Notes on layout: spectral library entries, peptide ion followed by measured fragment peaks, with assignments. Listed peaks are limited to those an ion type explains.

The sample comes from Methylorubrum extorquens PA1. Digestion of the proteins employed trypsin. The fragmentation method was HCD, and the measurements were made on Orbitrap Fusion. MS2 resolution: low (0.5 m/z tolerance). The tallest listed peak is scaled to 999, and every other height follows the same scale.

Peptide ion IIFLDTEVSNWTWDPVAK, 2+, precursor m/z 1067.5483
mz=120.22 int=116 <imm. F>
mz=147.18 int=196 <y1>
mz=199.28 int=459 <a2>
mz=218.27 int=104 <y2>
mz=227.16 int=728 <b2>
mz=374.34 int=615 <b3>
mz=375.34 int=155 <b3 isotope>
mz=396.41 int=104 <y4-18>
mz=414.36 int=999 <y4>
mz=415.21 int=342 <y4 isotope>
mz=459.34 int=174 <a4>
mz=529.35 int=234 <y5>
mz=703.42 int=182 <b6>
mz=715.52 int=159 <y6>
mz=816.54 int=273 <y7>
mz=1002.57 int=232 <y8>
mz=1114.70 int=103 <b10-18>
mz=1203.58 int=269 <y10>
Confidence: almost certain, 99%

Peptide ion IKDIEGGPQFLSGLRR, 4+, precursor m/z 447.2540
mz=120.12 int=178 <imm. F>
mz=175.10 int=77 <y1>
mz=251.15 int=86 <y4(2+)>
mz=294.65 int=118 <y5(2+)>
mz=358.62 int=703 <y9(3+)>
mz=424.75 int=999 <y7(2+)>
mz=488.95 int=684 <y8(2+)>
mz=537.28 int=374 <y9(2+)>
mz=566.04 int=168 <y10(2+)>
mz=582.23 int=85 <b5-17>
mz=594.61 int=655 <y11(2+)>
mz=684.41 int=84 <y6-17>
mz=713.55 int=150 <b7>
mz=715.37 int=59 <y13(2+)>
Confidence: almost certain, 99%

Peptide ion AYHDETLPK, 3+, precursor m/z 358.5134
mz=110.18 int=131 <imm. H>
mz=129.16 int=500 <y1-18>
mz=136.13 int=319 <imm. Y>
mz=147.09 int=384 <y1>
mz=226.11 int=312 <y2-18>
mz=244.10 int=999 <y2 or b4(2+)>
mz=372.16 int=120 <b3>
mz=416.15 int=85 <b7(2+)>
mz=420.39 int=327 <y7(2+)>
mz=458.28 int=141 <y4>
mz=487.24 int=168 <b4>
mz=616.33 int=69 <b5>
mz=702.36 int=111 <y6>
mz=703.51 int=54 <y6 isotope>
Confidence: almost certain, 99%

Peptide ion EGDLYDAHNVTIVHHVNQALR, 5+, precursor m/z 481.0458
mz=110.26 int=247 <imm. H>
mz=136.18 int=999 <imm. Y>
mz=157.10 int=189 <y1-18>
mz=175.14 int=356 <y1>
mz=186.99 int=417 <b2>
mz=288.19 int=198 <y2>
mz=359.29 int=240 <y3>
mz=419.36 int=519 <y7(2+)>
mz=487.57 int=881 <y4>
mz=593.87 int=228 <y10(2+)>
mz=601.44 int=368 <y5>
mz=644.39 int=367 <y11(2+)>
mz=693.90 int=270 <y12(2+)>
mz=700.55 int=610 <y6>
mz=701.45 int=204 <y6 isotope>
mz=751.03 int=262 <y13(2+)>
mz=837.53 int=732 <y7>
mz=838.53 int=224 <y7 isotope>
Confidence: almost certain, 99%

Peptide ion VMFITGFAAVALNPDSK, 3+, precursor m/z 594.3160
mz=120.15 int=408 <imm. F>
mz=129.16 int=206 <y1-18>
mz=147.12 int=107 <y1>
mz=203.20 int=501 <a2>
mz=231.09 int=228 <b2>
mz=234.06 int=226 <y2>
mz=378.38 int=175 <b3>
mz=446.22 int=564 <y4>
mz=447.09 int=108 <y4 isotope>
mz=519.29 int=217 <b10(2+)>
mz=560.23 int=317 <y5>
mz=588.67 int=89 <precursor-18(3+)>
mz=673.44 int=465 <y6>
mz=674.38 int=189 <y6 isotope>
mz=744.53 int=999 <y7>
mz=745.47 int=348 <y7 isotope>
mz=843.62 int=199 <y8>
mz=867.60 int=117 <b8>
mz=914.63 int=172 <y9>
Confidence: almost certain, 99%

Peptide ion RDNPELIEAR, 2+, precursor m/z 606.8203
mz=129.21 int=108 <a1>
mz=158.15 int=57 <y1-17>
mz=175.19 int=296 <y1>
mz=229.17 int=82 <y2-17>
mz=246.15 int=999 <y2>
mz=272.10 int=161 <b2>
mz=358.40 int=88 <a3 or y3-17>
mz=386.05 int=107 <b3>
mz=598.24 int=835 <precursor-18(2+)>
mz=601.48 int=92 <y5>
mz=612.43 int=143 <b5>
mz=827.60 int=168 <y7>
mz=838.55 int=152 <b7>
mz=839.53 int=84 <b7 isotope>
mz=924.64 int=74 <y8-17>
mz=939.55 int=100 <a8>
mz=941.61 int=201 <y8>
mz=967.56 int=445 <b8>
mz=968.45 int=246 <b8 isotope>
mz=1038.66 int=171 <b9>
mz=1056.62 int=110 <y9>
Confidence: almost certain, 99%